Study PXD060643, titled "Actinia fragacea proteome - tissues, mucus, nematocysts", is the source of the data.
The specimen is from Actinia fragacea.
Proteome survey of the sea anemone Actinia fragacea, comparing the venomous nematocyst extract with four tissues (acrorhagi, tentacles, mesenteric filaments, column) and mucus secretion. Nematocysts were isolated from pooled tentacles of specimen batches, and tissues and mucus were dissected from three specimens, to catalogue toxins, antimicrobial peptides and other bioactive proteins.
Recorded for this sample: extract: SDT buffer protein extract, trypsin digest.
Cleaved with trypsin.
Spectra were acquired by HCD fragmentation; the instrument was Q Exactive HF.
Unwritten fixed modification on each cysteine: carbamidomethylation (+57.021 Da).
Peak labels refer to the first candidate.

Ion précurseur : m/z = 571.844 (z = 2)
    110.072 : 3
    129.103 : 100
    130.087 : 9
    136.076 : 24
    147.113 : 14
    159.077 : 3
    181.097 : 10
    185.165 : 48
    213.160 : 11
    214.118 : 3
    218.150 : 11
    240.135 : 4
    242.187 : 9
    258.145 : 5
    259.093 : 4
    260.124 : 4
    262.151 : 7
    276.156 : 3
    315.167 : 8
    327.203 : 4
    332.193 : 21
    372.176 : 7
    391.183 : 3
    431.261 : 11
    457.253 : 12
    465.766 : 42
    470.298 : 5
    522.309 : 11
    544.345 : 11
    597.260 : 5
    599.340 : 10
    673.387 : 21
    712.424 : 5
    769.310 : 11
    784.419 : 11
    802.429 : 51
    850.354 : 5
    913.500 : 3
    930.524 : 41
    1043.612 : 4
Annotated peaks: y1-18 (129.103), y1-17 (130.087), y1 (147.113), a2 (185.165), b2 (213.160), int(VN) (214.118), y2 (218.150), int(KE-18) (240.135), int(LK) (242.187), int(KE) (258.145), int(EE) (259.093), y3-17 (315.167), int(LVN) (327.203), y3 (332.193), int(EEL) (372.176), y4 (431.261), y8-17(2+) (457.253), y8(2+) (465.766), b4 (470.298), y9(2+) (522.309), y5 (544.345), b5 (599.340), y6 (673.387), b6 (712.424), y7-18 (784.419), y7 (802.429), y8-17 (913.500), y8 (930.524), y9 (1043.612)
Interpretation: VLKEELVNAK
Confidence: 99%
Modified residues: none; Elemental formula: C51H91N13O16; Theoretical neutral mass: 1141.6707 Da; Neutral mass: 1141.673 Da